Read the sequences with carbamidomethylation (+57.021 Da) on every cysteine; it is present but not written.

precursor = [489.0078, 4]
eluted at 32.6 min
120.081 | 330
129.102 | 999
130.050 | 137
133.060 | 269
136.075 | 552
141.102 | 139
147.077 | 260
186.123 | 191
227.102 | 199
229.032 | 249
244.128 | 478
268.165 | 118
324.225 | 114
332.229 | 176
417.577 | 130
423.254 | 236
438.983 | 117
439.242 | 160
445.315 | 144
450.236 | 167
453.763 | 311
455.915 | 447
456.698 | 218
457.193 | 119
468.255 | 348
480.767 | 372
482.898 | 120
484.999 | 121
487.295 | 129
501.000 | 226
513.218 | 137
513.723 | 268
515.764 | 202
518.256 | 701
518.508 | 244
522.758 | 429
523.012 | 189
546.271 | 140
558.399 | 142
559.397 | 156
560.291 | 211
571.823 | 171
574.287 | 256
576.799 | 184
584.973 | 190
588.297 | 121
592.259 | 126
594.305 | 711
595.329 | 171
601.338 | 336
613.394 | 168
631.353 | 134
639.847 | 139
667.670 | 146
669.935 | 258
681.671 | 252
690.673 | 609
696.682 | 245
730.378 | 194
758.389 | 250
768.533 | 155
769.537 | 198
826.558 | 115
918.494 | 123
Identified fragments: 147.077 (y1), 487.295 (y4), 601.338 (y5), 730.378 (y6), 639.847 (y11 2+), 186.123 (b2), 576.799 (b10 2+), 130.050 (y1-NH3), 595.329 (y10-H2O 2+), 631.353 (y11-NH3 2+)
Proposed peptide: KGNM[Oxidation]EVARIHAENAIRQ - 0.90
PTMs: oxidation on M4 | Bond coverage: 7 of 16 | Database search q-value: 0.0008 | Measured neutral mass: 1952.002 Da | Order not shown by the fragments: K1-G2, N3-V6, A7-H10, A14-R16

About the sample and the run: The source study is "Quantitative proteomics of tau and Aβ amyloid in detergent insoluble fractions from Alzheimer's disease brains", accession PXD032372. Sample from Homo sapiens. Sample conditions: material: frontal cortex; clinical group: Alzheimer's disease. The peptides come from proteins digested with Lys-N. Fragmentation was carried out by HCD, with Orbitrap Eclipse as the instrument.